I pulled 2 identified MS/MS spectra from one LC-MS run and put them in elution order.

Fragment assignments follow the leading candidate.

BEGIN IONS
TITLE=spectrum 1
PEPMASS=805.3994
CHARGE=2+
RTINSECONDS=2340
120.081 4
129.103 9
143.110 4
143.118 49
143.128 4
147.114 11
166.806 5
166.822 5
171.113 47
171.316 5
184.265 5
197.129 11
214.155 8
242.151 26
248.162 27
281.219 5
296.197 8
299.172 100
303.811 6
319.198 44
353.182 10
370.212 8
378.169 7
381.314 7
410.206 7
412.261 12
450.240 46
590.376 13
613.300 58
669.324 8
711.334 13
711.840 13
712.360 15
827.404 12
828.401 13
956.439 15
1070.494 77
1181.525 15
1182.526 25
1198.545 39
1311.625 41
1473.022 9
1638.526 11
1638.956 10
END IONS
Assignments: 147.114: y1 +K, 248.162: y2 +T, 319.198: y3 +A, 450.240: y4 +M, 613.300: y5 +Y, 712.360: y6 +V, 827.404: y7 +D, 956.439: y8 +E, 1070.494: y9 +N, 1198.545: y10 +Q, 1311.625: y11 +L, 171.113: b2 +GL, 299.172: b3 +Q, 412.261: b4 +L, 129.103: y1-H2O, 1181.525: y10-NH3, 711.334: y12-H2O^2+, 711.840: y12-NH3^2+, 143.118: a2, 214.155: internal-LQ-CO, 242.151: internal-LQ, 370.212: internal-QLQ, 378.169: internal-DVY, 828.401: y7 isotope
Sequences that fit: {"GLQLQNEDVYMATK": 0.99}

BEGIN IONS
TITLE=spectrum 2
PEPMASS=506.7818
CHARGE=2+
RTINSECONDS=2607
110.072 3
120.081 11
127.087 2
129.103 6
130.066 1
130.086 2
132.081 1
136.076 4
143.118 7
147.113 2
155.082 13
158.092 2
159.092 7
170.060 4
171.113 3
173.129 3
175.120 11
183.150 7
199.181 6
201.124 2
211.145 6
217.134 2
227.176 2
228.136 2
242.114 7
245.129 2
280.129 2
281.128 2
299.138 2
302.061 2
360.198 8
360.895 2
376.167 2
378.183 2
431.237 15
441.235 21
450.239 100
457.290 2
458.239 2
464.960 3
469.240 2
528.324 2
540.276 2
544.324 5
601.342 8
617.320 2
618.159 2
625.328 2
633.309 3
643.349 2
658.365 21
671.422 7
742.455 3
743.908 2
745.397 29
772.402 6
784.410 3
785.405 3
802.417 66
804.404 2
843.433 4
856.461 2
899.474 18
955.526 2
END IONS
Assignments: 175.120: y1 +R, 360.198: y3 +GQ, 431.237: y4 +A, 544.324: y5 +I, 601.342: y6 +G, 658.365: y7 +G, 745.397: y8 +S, 802.417: y9 +G, 899.474: y10 +P, 450.239: y10^2+, 211.145: b2 +IP, 469.240: b6, 158.092: y1-NH3, 784.410: y9-H2O, 441.235: y10-H2O^2+, 183.150: a2, 127.087: internal-PG-CO, 143.118: internal-GI-CO, 155.082: internal-PG, 171.113: internal-GI, 228.136: internal-GGI, 242.114: internal-PGS, 299.138: internal-PGSG
Sequences that fit: {"IPGSGGIAGQR": 0.99}

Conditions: Species sampled: Homo sapiens. Fragmentation was carried out by HCD.